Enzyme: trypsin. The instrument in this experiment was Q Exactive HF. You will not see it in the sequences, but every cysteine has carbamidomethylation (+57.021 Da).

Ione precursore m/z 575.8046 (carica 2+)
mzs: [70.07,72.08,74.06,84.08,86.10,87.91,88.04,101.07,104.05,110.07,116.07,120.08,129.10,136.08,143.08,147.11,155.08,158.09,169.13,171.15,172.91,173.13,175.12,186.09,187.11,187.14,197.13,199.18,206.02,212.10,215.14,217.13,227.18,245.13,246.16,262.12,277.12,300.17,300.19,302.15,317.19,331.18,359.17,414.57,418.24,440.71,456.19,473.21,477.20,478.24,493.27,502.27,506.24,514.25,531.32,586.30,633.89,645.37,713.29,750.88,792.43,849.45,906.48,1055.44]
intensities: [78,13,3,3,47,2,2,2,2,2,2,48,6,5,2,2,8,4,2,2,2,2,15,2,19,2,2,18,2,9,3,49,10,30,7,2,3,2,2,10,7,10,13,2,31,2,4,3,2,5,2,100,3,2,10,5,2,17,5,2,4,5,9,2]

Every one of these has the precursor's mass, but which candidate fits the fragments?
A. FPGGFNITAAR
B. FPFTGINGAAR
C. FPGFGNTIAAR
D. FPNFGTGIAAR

FPGGFNITAAR, listed as A. Counting the matched b and y ions gives 14 for A, 6 for B, 11 for C and 10 for D.

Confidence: 99%
Ion assignments: imm. P 70.07, imm. T 74.06, imm. L/I 86.10, imm. F 120.08, int. AA 143.08, int. PG 155.08, y1-NH3 158.09, y1 175.12, int. IT-CO 187.14, int. IT-H2O 197.13, int. PGG 212.10, int. IT 215.14, a2 217.13, b2 245.13, y2 246.16, int. FN 262.12, y3-NH3 300.17, b3 302.15, y3 317.19, a4 331.18, b4 359.17, y4 418.24, int. PGGFN 473.21, a5 478.24, y10-H2O^2+ 493.27, y10^2+ 502.27, b5 506.24, y5 531.32, int. PGGFNI 586.30, y6 645.37, y7 792.43, y8 849.45, y9 906.48